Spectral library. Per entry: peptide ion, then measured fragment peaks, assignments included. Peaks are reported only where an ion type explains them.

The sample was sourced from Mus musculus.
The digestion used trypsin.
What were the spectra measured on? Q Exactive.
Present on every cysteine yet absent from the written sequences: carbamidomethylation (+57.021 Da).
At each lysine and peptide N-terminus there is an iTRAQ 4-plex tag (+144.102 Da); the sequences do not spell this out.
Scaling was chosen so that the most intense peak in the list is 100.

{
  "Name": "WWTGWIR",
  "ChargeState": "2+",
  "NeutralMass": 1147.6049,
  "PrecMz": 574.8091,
  "peaks": {"145.108": [39, "tag ion"], "158.092": [11, "y1-NH3"], "159.091": [23, "immonium W"], "175.119": [70, "y1"], "271.176": [21, "y2-NH3"], "288.203": [5, "y2"], "303.195": [6, "a1"], "327.145": [5, "internal WTG-H2O"], "331.188": [28, "b1"], "345.154": [15, "internal WTG"], "514.277": [6, "y4-NH3"], "517.269": [6, "b2"], "531.235": [8, "internal WTGW"], "531.302": [16, "y4"], "615.326": [6, "y5-NH3"], "632.351": [36, "y5"], "675.337": [21, "b4"], "801.405": [10, "y6-NH3"], "818.430": [100, "y6"], "833.419": [11, "a5"], "861.421": [5, "b5"]}
}
Estimated confidence: 99%

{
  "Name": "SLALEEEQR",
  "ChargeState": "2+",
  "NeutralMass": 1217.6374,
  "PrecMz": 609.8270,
  "peaks": {"145.108": [100, "tag ion"], "158.092": [24, "y1-NH3"], "175.119": [89, "y1"], "204.146": [13, "a1"], "232.141": [30, "b1"], "303.178": [29, "y2"], "345.225": [12, "b2"], "416.262": [30, "b3"], "432.220": [12, "y3"], "561.262": [13, "y4"], "690.308": [15, "y5"], "803.386": [29, "y6"], "874.422": [33, "y7"], "987.513": [23, "y8"]}
}
Estimated confidence: 99%

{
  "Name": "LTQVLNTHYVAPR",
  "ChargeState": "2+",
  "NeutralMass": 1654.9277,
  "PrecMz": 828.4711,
  "peaks": {"110.071": [41, "immonium H"], "136.076": [23, "immonium Y"], "145.109": [100, "tag ion"], "158.092": [17, "y1-NH3"], "175.119": [80, "y1"], "230.113": [13, "internal TQ"], "230.198": [25, "a1"], "255.145": [23, "y2-NH3"], "258.193": [47, "b1"], "272.172": [30, "y2"], "301.129": [11, "internal HY"], "343.209": [30, "y3"], "353.157": [13, "internal NTH"], "359.241": [21, "b2"], "442.273": [22, "y4"], "459.305": [22, "a3"], "469.289": [17, "b3-H2O"], "471.235": [12, "internal HYVA"], "487.300": [88, "b3"], "558.373": [17, "a4"], "586.370": [44, "b4"], "605.339": [28, "y5"], "699.453": [16, "b5"], "742.399": [27, "y6"], "843.445": [24, "y7"], "940.470": [11, "y8-NH3"], "957.487": [50, "y8"], "1070.572": [70, "y9"], "1169.640": [47, "y10"], "1280.682": [15, "y11-NH3"], "1297.705": [21, "y11"], "1398.749": [46, "y12"]}
}
Estimated confidence: 99%

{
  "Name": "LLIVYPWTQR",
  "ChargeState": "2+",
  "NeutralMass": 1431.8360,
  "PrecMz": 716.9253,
  "peaks": {"112.087": [6, "immonium R-NH3"], "136.076": [24, "immonium Y"], "145.109": [100, "tag ion"], "158.092": [8, "y1-NH3"], "159.091": [14, "immonium W"], "175.119": [68, "y1"], "213.160": [9, "internal IV"], "227.176": [11, "internal LI"], "230.113": [13, "internal TQ"], "230.198": [38, "a1"], "256.144": [14, "internal PW-CO"], "258.193": [83, "b1"], "284.139": [20, "internal PW"], "286.151": [13, "y2-NH3"], "303.177": [13, "y2"], "326.243": [8, "internal LIV"], "343.282": [7, "a2"], "367.176": [8, "internal PWT-H2O"], "371.277": [96, "b2"], "385.187": [15, "internal PWT"], "387.198": [22, "y3-NH3"], "404.225": [10, "y3"], "456.366": [17, "a3"], "484.361": [48, "b3"], "513.246": [8, "internal PWTQ"], "583.430": [23, "b4"], "670.330": [38, "y5-NH3"], "687.356": [67, "y5"], "746.498": [8, "b5"], "833.395": [19, "y6-NH3"], "850.421": [76, "y6"], "949.488": [54, "y7"], "1062.572": [64, "y8"], "1175.659": [63, "y9"]}
}
Estimated confidence: 99%

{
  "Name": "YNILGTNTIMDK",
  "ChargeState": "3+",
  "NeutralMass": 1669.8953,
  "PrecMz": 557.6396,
  "peaks": {"104.053": [3, "immonium M"], "136.076": [10, "immonium Y"], "145.108": [22, "tag ion"], "171.113": [3, "internal LG"], "198.087": [9, "internal TN-H2O"], "216.098": [9, "internal TN"], "291.215": [100, "y1"], "308.173": [10, "b1"], "406.242": [40, "y2"], "422.215": [50, "b2"], "507.305": [30, "a3"], "519.270": [3, "y3-H2O"], "535.300": [81, "b3"], "537.282": [94, "y3"], "620.389": [4, "a4"], "648.384": [33, "b4"], "650.366": [16, "y4"], "705.406": [17, "b5"], "751.415": [5, "y5"], "788.443": [11, "b6-H2O"], "806.454": [6, "b6"], "920.497": [7, "b7"], "1003.535": [5, "b8-H2O"]}
}
Estimated confidence: 99%

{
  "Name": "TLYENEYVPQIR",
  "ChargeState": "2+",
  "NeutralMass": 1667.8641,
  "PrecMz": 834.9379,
  "peaks": {"136.076": [29, "immonium Y"], "145.109": [52, "tag ion"], "158.092": [12, "y1-NH3"], "175.119": [65, "y1"], "198.123": [10, "internal PQ-CO"], "218.161": [70, "a1"], "226.118": [54, "internal PQ"], "244.092": [11, "internal EN"], "246.156": [88, "b1"], "271.176": [11, "y2-NH3"], "288.203": [11, "y2"], "331.246": [14, "a2"], "339.202": [24, "internal PQI"], "359.241": [57, "b2"], "407.156": [18, "internal YEN"], "494.309": [35, "a3"], "496.287": [79, "y4-NH3"], "513.314": [100, "y4"], "522.304": [26, "b3"], "536.199": [12, "internal YENE"], "612.383": [19, "y5"], "651.348": [30, "b4"], "765.389": [19, "b5"], "775.445": [51, "y6"], "894.433": [39, "b6"], "904.489": [25, "y7"], "1001.510": [14, "y8-NH3"], "1018.531": [58, "y8"], "1057.495": [11, "b7"], "1147.574": [43, "y9"], "1310.638": [47, "y10"], "1423.720": [28, "y11"]}
}
Estimated confidence: 99%